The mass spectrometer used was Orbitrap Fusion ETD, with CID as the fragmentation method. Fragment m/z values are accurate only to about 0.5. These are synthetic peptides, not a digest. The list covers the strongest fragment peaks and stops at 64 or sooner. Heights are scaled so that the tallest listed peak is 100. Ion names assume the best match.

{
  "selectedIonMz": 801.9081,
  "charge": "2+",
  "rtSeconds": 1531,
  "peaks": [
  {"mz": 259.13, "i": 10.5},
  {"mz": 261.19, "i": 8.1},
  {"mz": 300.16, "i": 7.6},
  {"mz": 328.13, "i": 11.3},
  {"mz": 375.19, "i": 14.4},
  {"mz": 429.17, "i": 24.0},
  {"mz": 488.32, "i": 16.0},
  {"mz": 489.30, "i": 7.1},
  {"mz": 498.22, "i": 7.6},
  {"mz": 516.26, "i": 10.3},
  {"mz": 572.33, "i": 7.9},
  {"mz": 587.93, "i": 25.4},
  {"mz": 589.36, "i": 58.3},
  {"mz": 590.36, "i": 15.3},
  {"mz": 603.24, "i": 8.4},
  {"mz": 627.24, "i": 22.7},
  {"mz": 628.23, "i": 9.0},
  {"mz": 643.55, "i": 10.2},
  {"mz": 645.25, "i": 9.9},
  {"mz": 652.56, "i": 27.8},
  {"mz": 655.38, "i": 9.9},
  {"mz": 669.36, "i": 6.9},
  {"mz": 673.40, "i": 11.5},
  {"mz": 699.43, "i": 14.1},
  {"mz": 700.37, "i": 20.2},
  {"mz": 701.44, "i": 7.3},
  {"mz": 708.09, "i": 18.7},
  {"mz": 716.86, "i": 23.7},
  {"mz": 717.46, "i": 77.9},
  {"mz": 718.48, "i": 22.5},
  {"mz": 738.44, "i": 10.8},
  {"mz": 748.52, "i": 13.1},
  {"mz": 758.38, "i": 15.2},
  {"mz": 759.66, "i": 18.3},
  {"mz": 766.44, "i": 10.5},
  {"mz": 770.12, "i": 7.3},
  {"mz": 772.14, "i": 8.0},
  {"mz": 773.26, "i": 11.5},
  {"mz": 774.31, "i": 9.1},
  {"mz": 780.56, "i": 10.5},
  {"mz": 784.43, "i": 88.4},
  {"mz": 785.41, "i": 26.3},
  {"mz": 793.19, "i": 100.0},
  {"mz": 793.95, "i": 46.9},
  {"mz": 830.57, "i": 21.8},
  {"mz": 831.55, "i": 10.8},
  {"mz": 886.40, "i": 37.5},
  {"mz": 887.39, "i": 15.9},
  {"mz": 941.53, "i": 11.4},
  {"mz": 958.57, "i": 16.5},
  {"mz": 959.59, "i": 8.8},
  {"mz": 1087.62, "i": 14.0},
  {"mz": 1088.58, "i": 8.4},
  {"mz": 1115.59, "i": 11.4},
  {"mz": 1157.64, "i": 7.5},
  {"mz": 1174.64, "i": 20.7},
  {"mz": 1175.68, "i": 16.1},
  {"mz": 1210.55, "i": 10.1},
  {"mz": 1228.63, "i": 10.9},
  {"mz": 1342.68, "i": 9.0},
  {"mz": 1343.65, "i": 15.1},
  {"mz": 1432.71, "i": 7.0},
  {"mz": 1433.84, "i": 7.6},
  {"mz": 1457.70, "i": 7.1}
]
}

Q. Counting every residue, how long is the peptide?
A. 13 residues long.

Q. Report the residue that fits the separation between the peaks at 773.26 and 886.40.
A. A residue mass of 113.08, that of leucine or isoleucine (L/I), matches the observed gap of 113.14.

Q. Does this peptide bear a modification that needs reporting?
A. Yes, it carries acetylation on the N-terminus.

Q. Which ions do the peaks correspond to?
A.
261.19: y2 +NK
375.19: y3 +N
488.32: y4 +L
589.36: y5 +T
717.46: y6 +K
830.57: y7 +I
958.57: y8 +Q
1087.62: y9 +E
1174.64: y10 +S
587.93: y10^2+
652.56: y11^2+ +E
1432.71: y12 +E
716.86: y12^2+
300.16: b2 +(+42.01)-QE
429.17: b3 +E
516.26: b4 +S
645.25: b5 +E
773.26: b6 +Q
886.40: b7 +I
1115.59: b9 +KT
1228.63: b10 +L
1342.68: b11 +N
572.33: y5-NH3
699.43: y6-H2O
700.37: y6-NH3
941.53: y8-NH3
1157.64: y10-NH3
643.55: y11-H2O^2+
498.22: b4-H2O
627.24: b5-H2O
1210.55: b10-H2O
793.19: p-H2O^2+
489.30: y4 M+1
590.36: y5 M+1
701.44: y6-NH3 M+1
718.48: y6 M+1
831.55: y7 M+1
887.39: b7 M+1
959.59: y8 M+1
1088.58: y9 M+1
1175.68: y10 M+1
1433.84: y12 M+1

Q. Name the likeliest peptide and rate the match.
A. (+42.01)-QEESEQIKTLNNK, 90%

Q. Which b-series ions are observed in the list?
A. b2, b3, b4, b5, b6, b7, b9, b10 and b11.

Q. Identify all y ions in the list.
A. y2, y3, y4, y5, y6, y7, y8, y9, y10, y11 and y12.